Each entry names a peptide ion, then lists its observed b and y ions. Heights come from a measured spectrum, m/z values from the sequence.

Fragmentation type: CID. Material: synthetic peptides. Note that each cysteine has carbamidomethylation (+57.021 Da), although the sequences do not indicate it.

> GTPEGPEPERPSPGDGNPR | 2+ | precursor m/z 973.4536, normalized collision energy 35
443.236 85 y4
526.765 5 y10++
639.813 32 y12++
666.315 2 b13++
668.289 2 b7
704.334 1 y13++
712.337 5 y7
752.861 7 y14++
781.371 100 y15++
799.369 3 y8
837.871 5 b17++
845.893 2 y16++
886.398 8 b18++
894.384 14 b9
896.422 19 y9
1050.485 7 b10
1052.523 6 y10
1234.570 2 b12
1278.619 3 y12
1388.644 2 b14
1407.661 2 y13
1503.671 74 b15
1504.714 63 y14
1674.735 6 b17

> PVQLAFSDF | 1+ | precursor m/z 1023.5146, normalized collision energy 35
325.187 22 b3
438.271 23 b4
509.308 49 b5
515.214 4 y4
586.251 2 y5
656.377 73 b6
699.335 12 y6
743.409 30 b7
827.393 14 y7
858.436 100 b8

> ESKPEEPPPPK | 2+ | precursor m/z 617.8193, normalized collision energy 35
217.082 1 b2
244.166 4 y2
341.218 9 y3
345.177 3 b3
399.187 1 b7++
438.271 5 y4
445.735 3 y8++
447.714 3 b8++
496.240 2 b9++
509.782 51 y9++
535.324 48 y5
544.767 2 b10++
553.298 2 y10++
571.272 3 b5
664.366 7 y6
700.315 26 b6
793.409 3 y7
797.368 2 b7
890.462 100 y8
894.420 4 b8
991.473 2 b9
1018.557 2 y9

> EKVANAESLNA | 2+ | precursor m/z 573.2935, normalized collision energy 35
204.098 41 y2
258.145 10 b2
271.650 2 b5++
317.182 14 y3
357.213 12 b3
371.690 9 b7++
404.214 47 y4
415.206 3 b8++
428.250 28 b4
471.748 14 b9++
528.770 79 b10++
533.257 48 y5
542.293 50 b5
604.294 31 y6
613.330 29 b6
718.337 40 y7
742.373 52 b7
789.374 17 y8
829.405 14 b8
888.442 26 y9
942.489 100 b9

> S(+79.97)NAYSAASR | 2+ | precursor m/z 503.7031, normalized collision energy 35
175.119 9 y1
246.132 2 y5++
262.151 24 y2
282.049 16 b2
333.188 21 y3
353.086 59 b3
363.182 2 y7++
404.225 28 y4
420.204 4 y8++
491.257 100 y5
516.149 24 b4
603.181 9 b5
654.321 100 y6
674.218 3 b6
725.358 16 y7
745.255 7 b7
832.287 4 b8

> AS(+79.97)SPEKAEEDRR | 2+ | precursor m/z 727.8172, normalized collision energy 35
331.220 91 y2
340.636 1 b6++
440.676 1 b8++
446.247 7 y3
452.236 8 y7++
516.757 3 y8++
552.170 3 b5
565.283 56 y9++
575.290 14 y4
608.799 100 y10++
680.265 45 b6
692.299 11 y11++
704.332 14 y5
751.302 2 b7
775.369 8 y6
880.345 5 b8
903.464 9 y7
1009.387 4 b9
1032.507 2 y8
1124.414 36 b10
1280.516 2 b11

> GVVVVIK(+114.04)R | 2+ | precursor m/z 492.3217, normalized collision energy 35
157.097 6 b2
175.119 18 y1
256.166 45 b3
315.208 5 y4++
355.234 40 b4
364.742 5 y5++
405.266 5 b7++
414.277 74 y6++
417.257 34 y2
454.302 47 b5
463.811 48 y7++
530.341 80 y3
567.386 24 b6
629.409 100 y4
728.478 69 y5
809.524 17 b7
827.546 10 y6

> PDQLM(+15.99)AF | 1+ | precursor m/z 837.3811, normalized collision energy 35
341.146 20 b3
384.159 5 y3
454.230 23 b4
497.243 5 y4
601.265 48 b5
625.301 6 y5
672.302 100 b6

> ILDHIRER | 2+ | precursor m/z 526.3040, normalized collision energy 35
175.119 6 y1
287.177 1 y4++
304.162 2 y2
355.706 100 y5++
413.220 10 y6++
439.248 1 b7++
460.263 4 y3
469.762 5 y7++
479.261 3 b4
573.347 2 y4
710.406 2 y5
748.446 2 b6
825.433 2 y6
877.489 10 b7

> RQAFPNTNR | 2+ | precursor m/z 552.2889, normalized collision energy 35
175.119 16 y1
252.140 1 b4++
285.167 6 b2
289.162 4 y2
301.156 2 y5++
356.204 16 b3
357.688 2 b6++
374.690 1 y6++
390.210 5 y3
408.212 2 b7++
410.209 3 y7++
465.233 7 b8++
474.238 1 y8++
503.272 100 b4
504.252 26 y4
600.325 6 b5
601.305 31 y5
714.368 25 b6
748.374 17 y6
815.416 16 b7
819.411 35 y7
929.459 43 b8
947.469 61 y8

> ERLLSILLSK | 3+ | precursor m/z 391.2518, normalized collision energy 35
147.113 2 y1
174.118 3 y3++
230.660 46 y4++
234.145 18 y2
256.663 7 b4++
286.151 5 b2
287.202 16 y5++
300.179 7 b5++
330.718 21 y6++
347.229 100 y3
356.721 13 b6++
399.235 14 b3
413.263 31 b7++
443.802 2 y8++
460.313 83 y4
469.805 5 b8++
512.319 13 b4
513.321 5 b9++
521.853 3 y9++
573.397 14 y5
599.351 9 b5
660.429 13 y6
712.435 15 b6
825.519 1 b7

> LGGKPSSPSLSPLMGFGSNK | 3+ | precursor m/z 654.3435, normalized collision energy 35
261.156 2 y2
348.188 4 y3
356.229 5 b4
370.673 1 y7++
405.209 10 y4
406.219 4 b9++
427.215 2 y8++
453.282 10 b5
462.761 8 b10++
475.742 100 y9++
506.277 37 b11++
519.258 36 y10++
540.314 4 b6
552.278 10 y5
554.803 5 b12++
575.800 6 y11++
609.299 41 y6
611.346 14 b13++
619.316 1 y12++
627.346 9 b7
667.842 11 y13++
676.866 19 b14++
705.376 7 b15++
724.399 1 b8
740.340 27 y7
778.911 11 b16++
803.401 3 y16++
807.421 8 b17++
811.431 11 b9
850.937 5 b18++
853.424 9 y8
867.448 2 y17++
895.959 1 y18++
907.959 3 b19++
924.515 18 b10
950.476 74 y9
1011.547 33 b11
1037.508 17 y10